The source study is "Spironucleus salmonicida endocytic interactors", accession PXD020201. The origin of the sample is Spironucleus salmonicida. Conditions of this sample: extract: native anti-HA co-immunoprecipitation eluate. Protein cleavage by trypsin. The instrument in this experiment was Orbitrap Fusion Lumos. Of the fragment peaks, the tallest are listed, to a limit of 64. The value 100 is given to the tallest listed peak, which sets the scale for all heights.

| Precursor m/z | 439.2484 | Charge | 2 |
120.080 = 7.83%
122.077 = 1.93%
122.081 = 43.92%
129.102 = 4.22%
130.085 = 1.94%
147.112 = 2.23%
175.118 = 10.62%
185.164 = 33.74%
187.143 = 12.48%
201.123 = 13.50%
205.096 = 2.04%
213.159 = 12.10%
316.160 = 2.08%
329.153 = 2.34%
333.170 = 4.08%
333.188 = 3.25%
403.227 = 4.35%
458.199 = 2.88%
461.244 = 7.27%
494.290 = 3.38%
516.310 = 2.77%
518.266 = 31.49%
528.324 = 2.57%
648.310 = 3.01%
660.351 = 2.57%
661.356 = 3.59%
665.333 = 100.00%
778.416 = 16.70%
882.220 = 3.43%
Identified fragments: y1 175.118, y3 333.188, y4 461.244, y5 518.266, y6 665.333, y6++ 333.170, y7 778.416, b2 213.159, y3-NH3 316.160, y6-NH3 648.310, a2 185.164, int. FG 205.096, F immonium 120.080
Potential peptides:
- VLFGQSAR: 0.99
Mods: none; Chemical formula: C39H64N12O11; Calculated mass: 876.4818 Da; Matched intensity: 68%; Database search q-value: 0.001; Order not fixed by the main ion series: S6-A7